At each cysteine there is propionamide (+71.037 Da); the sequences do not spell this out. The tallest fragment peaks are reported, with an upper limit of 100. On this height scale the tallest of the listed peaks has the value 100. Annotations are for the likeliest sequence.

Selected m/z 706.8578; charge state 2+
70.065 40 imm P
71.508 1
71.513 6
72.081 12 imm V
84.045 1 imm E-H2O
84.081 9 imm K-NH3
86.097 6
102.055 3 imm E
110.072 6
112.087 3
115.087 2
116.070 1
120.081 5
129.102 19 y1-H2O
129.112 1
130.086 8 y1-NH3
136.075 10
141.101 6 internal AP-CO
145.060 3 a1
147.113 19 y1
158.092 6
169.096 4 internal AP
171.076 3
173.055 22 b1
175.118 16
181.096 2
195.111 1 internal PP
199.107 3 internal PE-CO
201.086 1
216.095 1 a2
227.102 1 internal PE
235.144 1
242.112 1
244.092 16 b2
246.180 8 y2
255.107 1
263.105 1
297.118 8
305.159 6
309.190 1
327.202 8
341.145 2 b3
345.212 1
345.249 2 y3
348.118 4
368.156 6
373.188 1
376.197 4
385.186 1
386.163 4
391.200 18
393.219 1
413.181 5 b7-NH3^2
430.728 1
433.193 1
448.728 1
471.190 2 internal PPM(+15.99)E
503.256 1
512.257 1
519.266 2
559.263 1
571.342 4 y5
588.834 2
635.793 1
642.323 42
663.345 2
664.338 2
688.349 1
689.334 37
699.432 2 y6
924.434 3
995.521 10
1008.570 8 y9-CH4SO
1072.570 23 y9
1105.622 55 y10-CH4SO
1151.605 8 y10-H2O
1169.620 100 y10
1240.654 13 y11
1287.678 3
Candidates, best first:
- (+43.01)-EAPPM(+15.99)EKPEVVK: strong
Molecular formula: C61H101N15O21S | Monoisotopic mass: 1411.7017 Da | Mass error: -0.5 ppm | Share of listed intensity explained: 61% | Bonds covered: 8 of 11 | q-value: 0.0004 | Protein match: Small ribosomal subunit protein uS19 (RPS15, P62841) | Order not shown by the fragments: P4-E6, P8-E9

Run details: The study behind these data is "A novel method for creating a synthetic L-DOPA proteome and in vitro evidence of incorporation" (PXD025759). Organism(s): Homo sapiens. Sample details: strain: SH-SY5Y; material: cell lysate tryptic digest (pooled, untreated cells); treatment: tyrosinase conversion; dose: tyrosinase:peptide 1:1. The protease here was trypsin. The instrument was Q Exactive.